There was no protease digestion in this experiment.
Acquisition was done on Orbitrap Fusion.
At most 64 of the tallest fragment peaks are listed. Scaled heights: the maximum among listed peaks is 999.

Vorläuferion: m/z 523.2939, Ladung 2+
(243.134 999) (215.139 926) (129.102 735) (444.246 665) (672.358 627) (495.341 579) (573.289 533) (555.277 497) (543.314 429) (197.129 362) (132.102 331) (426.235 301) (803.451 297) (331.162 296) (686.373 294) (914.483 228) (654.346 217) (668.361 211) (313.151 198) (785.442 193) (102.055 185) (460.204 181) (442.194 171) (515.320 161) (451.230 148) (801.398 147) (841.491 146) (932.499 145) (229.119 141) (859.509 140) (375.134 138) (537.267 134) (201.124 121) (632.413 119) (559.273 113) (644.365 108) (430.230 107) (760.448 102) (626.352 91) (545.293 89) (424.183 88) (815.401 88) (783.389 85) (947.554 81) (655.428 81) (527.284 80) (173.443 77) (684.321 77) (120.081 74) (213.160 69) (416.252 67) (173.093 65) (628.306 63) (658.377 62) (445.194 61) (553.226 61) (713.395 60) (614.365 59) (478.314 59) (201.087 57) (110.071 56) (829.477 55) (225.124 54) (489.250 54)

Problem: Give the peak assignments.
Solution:
y1+ +I	132.102
y7+	803.451
y8+ +E	932.499
b2+ +IE	243.134
b4+ +SD	445.194
b5+ +K	573.289
b6+ +I	686.373
b7+ +V	785.442
b8+ +E	914.483
b2-H2O+	225.124
b5-H2O+	555.277
b6-H2O+	668.361
a2+	215.139
a5+	545.293
a6+	658.377
int(SDK-H2O)	313.151
int(SDK)	331.162
int(SDKI)	444.246
int(ESDK)	460.204
E immonium	102.055

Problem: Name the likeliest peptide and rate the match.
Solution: IESDKIVEI, probability 85% or ISEQTLLEL, probability 15%
More than one peptide fits the precursor and some of the fragments.